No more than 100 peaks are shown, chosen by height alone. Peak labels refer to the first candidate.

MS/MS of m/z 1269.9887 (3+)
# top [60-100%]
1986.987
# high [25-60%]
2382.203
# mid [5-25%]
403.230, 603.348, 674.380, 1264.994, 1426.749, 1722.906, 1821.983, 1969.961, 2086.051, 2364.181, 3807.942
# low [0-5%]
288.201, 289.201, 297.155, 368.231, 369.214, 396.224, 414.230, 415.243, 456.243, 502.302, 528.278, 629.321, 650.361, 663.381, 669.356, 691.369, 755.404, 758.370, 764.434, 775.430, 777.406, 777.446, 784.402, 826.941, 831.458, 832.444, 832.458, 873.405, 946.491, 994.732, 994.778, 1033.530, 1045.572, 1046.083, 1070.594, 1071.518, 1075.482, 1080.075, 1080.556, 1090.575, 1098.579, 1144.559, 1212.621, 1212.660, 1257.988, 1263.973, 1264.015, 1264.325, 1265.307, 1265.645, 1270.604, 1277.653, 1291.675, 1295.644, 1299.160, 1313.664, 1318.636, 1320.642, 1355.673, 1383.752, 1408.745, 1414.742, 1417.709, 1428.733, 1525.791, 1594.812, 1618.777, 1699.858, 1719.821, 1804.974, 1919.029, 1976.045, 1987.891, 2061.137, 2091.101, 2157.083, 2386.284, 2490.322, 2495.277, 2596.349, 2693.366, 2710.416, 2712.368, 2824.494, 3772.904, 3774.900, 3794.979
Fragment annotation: 288.201 is y2; 297.155 is b4-H2O; 369.214 is int PGIT; 396.224 is b5-H2O; 403.230 is y3; 414.230 is b5; 456.243 is int PGITS; 502.302 is y4; 528.278 is b6; 603.348 is y5; 629.321 is b7; 674.380 is y6; 758.370 is b8; 775.430 is y7; 832.458 is y8; 946.491 is y9; 1033.530 is y10; 1080.556 is b11-H2O; 1098.579 is b11; 1212.621 is b12; 1263.973 is parent-H2O+++; 1264.325 is parent-NH3+++; 1295.644 is b13-H2O; 1313.664 is b13; 1318.636 is y13; 1355.673 is y27++; 1408.745 is b14-H2O; 1417.709 is y14; 1426.749 is b14; 1525.791 is y30++; 1618.777 is y16; 1719.821 is y17; 1722.906 is b17; 1804.974 is b18-NH3; 1821.983 is b18; 1919.029 is b19; 1969.961 is y20-NH3; 1976.045 is b20; 1986.987 is y20; 2086.051 is y21; 2157.083 is y22; 2364.181 is y24-H2O; 2382.203 is y24; 2490.322 is b25; 2495.277 is y25; 2596.349 is y26; 2693.366 is y27-NH3; 2710.416 is y27; 3807.942 is parent
Peptide: ASGVVNTENLLNTLPQAVPGITSNVNNGSNGTATVDLR
Confidence: 0.99
Alternative assignments: nothing close
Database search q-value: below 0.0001
Species: Caulobacter vibrioides
Observed mass: 3806.944 Da

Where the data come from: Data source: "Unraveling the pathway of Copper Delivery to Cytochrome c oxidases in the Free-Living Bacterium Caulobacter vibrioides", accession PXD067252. This sample is of Caulobacter vibrioides NA1000 origin. Experimental condition: strain: NA1000; material: whole cells. The proteins underwent trypsin digestion. MS/MS acquired on timsTOF Pro.